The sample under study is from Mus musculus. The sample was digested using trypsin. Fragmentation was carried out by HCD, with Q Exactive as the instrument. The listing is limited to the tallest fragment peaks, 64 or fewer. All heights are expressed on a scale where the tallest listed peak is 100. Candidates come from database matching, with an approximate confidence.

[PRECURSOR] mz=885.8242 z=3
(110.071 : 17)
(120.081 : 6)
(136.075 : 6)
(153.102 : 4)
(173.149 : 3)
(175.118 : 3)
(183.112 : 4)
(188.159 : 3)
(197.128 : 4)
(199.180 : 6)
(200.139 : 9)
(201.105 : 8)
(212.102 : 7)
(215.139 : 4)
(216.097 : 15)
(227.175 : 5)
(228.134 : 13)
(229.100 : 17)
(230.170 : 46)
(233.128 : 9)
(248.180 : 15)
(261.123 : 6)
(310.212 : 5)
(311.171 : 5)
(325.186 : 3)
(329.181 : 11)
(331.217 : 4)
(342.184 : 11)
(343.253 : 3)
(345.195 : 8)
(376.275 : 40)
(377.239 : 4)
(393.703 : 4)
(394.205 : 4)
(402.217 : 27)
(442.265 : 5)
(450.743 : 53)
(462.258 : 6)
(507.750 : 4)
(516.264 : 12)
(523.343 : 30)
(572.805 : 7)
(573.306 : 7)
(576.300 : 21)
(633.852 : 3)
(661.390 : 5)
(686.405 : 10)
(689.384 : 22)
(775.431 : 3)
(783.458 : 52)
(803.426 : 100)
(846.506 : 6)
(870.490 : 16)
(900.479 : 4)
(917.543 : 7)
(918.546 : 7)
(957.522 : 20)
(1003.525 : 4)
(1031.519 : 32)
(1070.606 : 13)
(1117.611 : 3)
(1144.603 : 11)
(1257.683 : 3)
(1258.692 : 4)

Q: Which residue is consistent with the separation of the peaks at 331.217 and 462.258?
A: The spacing comes out at 131.041. That corresponds to methionine (M), residue mass 131.040.

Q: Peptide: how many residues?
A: 19 residues in total.

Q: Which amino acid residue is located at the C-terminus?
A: Residue: lysine (K).

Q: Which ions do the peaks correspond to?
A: {"376.28": "y1", "523.34": "y2", "686.41": "y3", "783.46": "y4", "870.49": "y5", "957.52": "y6", "1070.61": "y7", "331.22": "b1", "462.26": "b2", "576.30": "b3", "689.38": "b4", "803.43": "b5", "900.48": "b6", "1031.52": "b7", "1144.60": "b8", "1257.68": "b9", "661.39": "a4", "775.43": "a5", "1003.53": "a7", "197.13": "int(LT-18)", "199.18": "int(IL-28)", "200.14": "int(NL-28)", "201.11": "int(PM-28)", "212.10": "int(NP)", "215.14": "int(LT)", "216.10": "int(TN)", "227.18": "int(IL)", "228.13": "int(NL)", "229.10": "int(PM)", "233.13": "int(PY-28)", "261.12": "int(PY)", "311.17": "int(LTN-18)", "325.19": "int(LNP)", "329.18": "int(LTN)", "342.18": "int(PMI)", "442.27": "int(ILTN)", "120.08": "Imm-F", "136.08": "Imm-Y", "230.17": "cleaved tag", "1258.69": "b9 isotope"}

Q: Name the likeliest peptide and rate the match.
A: [+229.1629]-TMNLNPMILTNILSSPYFK[+229.1629]
Conf.: 99%

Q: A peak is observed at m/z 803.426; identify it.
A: The peak at m/z 803.426 comes from b5, that is, the first 5 residues (TMNLN), charge 1+.

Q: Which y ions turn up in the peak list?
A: y1, y2, y3, y4, y5, y6 and y7.